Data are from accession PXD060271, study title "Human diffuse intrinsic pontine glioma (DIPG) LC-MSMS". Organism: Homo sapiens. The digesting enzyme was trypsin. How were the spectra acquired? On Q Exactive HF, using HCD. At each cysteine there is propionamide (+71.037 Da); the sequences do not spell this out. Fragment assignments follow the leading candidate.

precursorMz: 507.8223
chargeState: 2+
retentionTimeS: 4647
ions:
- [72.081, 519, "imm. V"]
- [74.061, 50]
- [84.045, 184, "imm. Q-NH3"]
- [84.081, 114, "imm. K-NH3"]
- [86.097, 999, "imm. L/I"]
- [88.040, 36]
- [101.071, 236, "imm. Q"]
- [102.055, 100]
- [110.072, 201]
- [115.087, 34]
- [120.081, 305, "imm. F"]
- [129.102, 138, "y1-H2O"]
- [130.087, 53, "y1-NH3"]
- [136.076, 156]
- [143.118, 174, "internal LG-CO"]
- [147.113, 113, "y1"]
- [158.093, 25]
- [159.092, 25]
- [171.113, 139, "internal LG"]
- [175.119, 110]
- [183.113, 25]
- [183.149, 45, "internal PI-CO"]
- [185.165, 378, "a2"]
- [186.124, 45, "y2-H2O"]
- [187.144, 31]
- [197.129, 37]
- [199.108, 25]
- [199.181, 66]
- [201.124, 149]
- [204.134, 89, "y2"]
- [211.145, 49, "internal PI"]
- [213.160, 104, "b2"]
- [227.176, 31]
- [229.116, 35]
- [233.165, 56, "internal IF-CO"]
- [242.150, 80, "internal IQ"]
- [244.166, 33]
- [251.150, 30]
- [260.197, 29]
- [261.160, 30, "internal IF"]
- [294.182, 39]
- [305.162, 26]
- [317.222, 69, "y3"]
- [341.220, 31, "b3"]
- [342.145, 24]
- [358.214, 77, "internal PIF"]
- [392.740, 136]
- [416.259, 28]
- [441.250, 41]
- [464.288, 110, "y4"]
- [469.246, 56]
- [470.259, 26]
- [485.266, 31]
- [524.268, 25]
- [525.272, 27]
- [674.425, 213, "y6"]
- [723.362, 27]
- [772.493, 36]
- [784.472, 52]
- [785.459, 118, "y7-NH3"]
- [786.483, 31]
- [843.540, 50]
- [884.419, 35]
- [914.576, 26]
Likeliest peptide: VIQPIFLGK (firm, 99%)
PTMs: none | Monoisotopic mass: 1013.6274 Da | Backbone bonds with an ion: 6 of 8 | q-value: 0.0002 | From protein: ATP-binding cassette sub-family C member 4 (ABCC4, O15439) | Location: 107-115 | Taxon: Homo sapiens